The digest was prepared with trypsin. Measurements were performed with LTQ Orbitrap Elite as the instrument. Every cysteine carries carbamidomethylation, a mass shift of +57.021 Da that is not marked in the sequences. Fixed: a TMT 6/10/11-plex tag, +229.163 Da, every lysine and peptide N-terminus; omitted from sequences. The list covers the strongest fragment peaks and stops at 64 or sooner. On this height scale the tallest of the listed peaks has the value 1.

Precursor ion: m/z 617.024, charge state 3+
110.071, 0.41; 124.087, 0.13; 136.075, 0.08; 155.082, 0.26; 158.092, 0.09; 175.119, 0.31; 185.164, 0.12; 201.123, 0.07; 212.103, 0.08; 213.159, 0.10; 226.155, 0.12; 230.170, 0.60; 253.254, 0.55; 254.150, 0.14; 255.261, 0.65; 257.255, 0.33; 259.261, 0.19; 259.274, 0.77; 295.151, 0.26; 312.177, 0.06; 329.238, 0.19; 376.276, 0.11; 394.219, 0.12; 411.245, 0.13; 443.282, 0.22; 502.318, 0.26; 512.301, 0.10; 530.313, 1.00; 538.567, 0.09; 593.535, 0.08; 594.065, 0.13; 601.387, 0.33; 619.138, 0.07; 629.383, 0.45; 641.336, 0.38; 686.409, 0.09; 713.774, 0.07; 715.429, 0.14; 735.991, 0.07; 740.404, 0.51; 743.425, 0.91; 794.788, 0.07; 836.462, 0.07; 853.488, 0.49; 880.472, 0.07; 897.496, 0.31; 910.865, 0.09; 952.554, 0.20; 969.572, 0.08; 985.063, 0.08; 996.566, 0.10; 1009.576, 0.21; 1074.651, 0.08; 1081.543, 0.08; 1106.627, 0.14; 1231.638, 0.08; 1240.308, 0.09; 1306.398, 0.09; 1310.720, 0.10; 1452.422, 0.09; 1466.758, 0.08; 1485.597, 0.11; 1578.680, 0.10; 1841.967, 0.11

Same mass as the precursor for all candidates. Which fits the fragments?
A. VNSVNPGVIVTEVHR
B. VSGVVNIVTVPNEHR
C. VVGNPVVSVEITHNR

Candidate A, VNSVNPGVIVTEVHR. For the b and y ions, the match counts are 16 for A, 3 for B and 2 for C.

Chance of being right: 0.99
Marked peaks:
110.071  H immonium
155.082  int PG
158.092  y1-NH3+
175.119  y1+
185.164  int VI-CO
201.123  int VT
212.103  int NP
213.159  int VI
230.170  whole tag
254.150  int PGV
295.151  y2-NH3+
312.177  y2+
329.238  b1+
394.219  y3-NH3+
411.245  y3+
443.282  b2+
502.318  a3+
512.301  b3-H2O+
530.313  b3+
601.387  a4+
629.383  b4+
641.336  y5+
715.429  a5+
740.404  y6+
743.425  b5+
836.462  y7-NH3+
853.488  y7+
880.472  b7-NH3+
897.496  b7+
952.554  y8+
996.566  b8+
1009.576  y9+
1106.627  y10+